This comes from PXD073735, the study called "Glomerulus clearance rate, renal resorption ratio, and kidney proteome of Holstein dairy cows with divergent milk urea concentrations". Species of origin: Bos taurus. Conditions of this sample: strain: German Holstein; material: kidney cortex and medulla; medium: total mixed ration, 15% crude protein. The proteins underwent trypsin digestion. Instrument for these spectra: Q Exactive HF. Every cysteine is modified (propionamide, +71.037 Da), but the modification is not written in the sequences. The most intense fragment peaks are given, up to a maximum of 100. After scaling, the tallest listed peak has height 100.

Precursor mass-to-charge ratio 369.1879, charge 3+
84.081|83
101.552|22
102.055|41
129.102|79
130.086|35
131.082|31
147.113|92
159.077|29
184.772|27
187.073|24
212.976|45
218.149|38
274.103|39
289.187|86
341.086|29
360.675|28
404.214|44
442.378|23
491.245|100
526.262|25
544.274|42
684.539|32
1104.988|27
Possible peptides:
1. KQAESASDAAK, probability 99%
Mods: none
Precursor mass error: +0.7 ppm
Observed mass: 1104.542 Da
Stretches of unproven order: K1-S5
What each peak is: 491.245 [y5], 147.113 [y1], 289.187 [y3], 84.081 [imm K-NH3], 129.102 [y1-H2O], 404.214 [y4], 544.274 [b5], 102.055 [imm E], 274.103 [int. ASD], 218.149 [y2], 130.086 [y1-NH3], 131.082 [int. SA-CO], 159.077 [int. SA], 526.262 [b5-H2O], 187.073 [int. DA]